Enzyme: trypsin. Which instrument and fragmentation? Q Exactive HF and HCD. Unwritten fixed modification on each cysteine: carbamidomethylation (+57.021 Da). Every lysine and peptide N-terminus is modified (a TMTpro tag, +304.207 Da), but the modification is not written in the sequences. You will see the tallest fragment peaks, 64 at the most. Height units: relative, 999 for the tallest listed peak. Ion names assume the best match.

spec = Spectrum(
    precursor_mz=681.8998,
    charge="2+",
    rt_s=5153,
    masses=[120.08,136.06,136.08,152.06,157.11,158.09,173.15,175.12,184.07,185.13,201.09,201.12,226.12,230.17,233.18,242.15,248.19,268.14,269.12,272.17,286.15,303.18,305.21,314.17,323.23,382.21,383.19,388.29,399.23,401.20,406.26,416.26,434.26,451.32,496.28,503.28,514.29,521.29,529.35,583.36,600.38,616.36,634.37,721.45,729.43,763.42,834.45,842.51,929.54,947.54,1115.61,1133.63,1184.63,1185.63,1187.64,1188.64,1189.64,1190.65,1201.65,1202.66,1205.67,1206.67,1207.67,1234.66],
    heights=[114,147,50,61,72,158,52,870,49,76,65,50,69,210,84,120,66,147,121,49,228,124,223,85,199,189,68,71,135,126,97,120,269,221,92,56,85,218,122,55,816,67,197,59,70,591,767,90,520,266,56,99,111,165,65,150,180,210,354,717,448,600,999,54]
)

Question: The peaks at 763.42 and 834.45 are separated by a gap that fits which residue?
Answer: Gap: 71.03 | Match: alanine (A) | Residue mass: 71.04

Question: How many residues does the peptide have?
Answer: 9 residues.

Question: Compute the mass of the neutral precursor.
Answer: 1361.785 Da, obtained as 2 × (m/z − 1.00728).

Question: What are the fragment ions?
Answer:
175.12: y1+
303.18: y2+
416.26: y3+
529.35: y4+
600.38: y5+
729.43: y6+
842.51: y7+
929.54: y8+
434.26: b1+
521.29: b2+
634.37: b3+
763.42: b4+
834.45: b5+
947.54: b6+
157.11: y1-H2O+
158.09: y1-NH3+
286.15: y2-NH3+
399.23: y3-NH3+
583.36: y5-NH3+
503.28: b2-H2O+
616.36: b3-H2O+
406.26: a1+
185.13: internal-AL
201.09: internal-EA
201.12: internal-SL
242.15: internal-LQ
314.17: internal-LEA
401.20: internal-SLEA
305.21: intact tag

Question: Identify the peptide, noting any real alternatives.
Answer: ESLEALLQR (very high, 99%)

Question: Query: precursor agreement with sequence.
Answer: The expected m/z is 681.8992, making the error +0.8 ppm.

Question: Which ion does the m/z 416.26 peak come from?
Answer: It is y3+ at m/z 416.26: the last 3 residues (LQR), charge 1+.

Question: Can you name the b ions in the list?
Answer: b1, b2, b3, b4, b5 and b6.

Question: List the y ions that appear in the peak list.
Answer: y1, y2, y3, y4, y5, y6, y7 and y8.